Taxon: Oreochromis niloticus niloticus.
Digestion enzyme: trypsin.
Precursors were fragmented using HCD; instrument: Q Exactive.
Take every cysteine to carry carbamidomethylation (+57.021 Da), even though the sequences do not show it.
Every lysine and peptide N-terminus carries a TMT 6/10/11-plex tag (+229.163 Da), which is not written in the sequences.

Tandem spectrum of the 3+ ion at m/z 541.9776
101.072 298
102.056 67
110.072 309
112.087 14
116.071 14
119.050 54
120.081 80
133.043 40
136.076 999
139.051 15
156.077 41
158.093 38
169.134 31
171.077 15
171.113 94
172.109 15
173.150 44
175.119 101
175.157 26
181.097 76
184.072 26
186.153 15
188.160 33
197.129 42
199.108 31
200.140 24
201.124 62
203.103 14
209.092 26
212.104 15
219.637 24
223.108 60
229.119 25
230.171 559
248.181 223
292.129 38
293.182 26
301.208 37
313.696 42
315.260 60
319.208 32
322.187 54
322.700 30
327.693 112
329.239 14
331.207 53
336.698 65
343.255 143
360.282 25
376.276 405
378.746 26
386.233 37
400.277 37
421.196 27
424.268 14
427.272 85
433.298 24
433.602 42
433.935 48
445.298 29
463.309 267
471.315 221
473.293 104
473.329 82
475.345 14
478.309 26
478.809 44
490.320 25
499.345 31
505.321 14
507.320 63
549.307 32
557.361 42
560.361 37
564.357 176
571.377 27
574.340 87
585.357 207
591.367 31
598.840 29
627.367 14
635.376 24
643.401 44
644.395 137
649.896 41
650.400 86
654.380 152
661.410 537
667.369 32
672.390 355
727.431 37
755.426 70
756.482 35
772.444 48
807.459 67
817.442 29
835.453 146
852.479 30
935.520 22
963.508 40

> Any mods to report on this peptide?
The answer is no.

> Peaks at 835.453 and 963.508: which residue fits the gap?
Here the gap is 128.055, a match for glutamine (Q) with its residue mass of 128.059.

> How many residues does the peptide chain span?
10 residues.

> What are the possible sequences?
LQNSYQPTSK (0.99)

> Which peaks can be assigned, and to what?
376.276 = y1 | 463.309 = y2 | 564.357 = y3 | 661.410 = y4 | 331.207 = y4(2+) | 343.255 = b1 | 471.315 = b2 | 585.357 = b3 | 672.390 = b4 | 835.453 = b5 | 963.508 = b6 | 445.298 = y2-H2O | 643.401 = y4-H2O | 772.444 = y5-NH3 | 386.233 = y5-H2O(2+) | 654.380 = b4-H2O | 817.442 = b5-H2O | 315.260 = a1 | 557.361 = a3 | 644.395 = a4 | 807.459 = a5 | 935.520 = a6 | 171.113 = internal PT-CO | 181.097 = internal PT-H2O | 199.108 = internal PT | 292.129 = internal YQ | 101.072 = imm Q | 136.076 = imm Y | 230.171 = cleaved tag

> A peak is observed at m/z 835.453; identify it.
m/z 835.453 is labelled b5, which refers to the first 5 residues (LQNSY), charge 1+.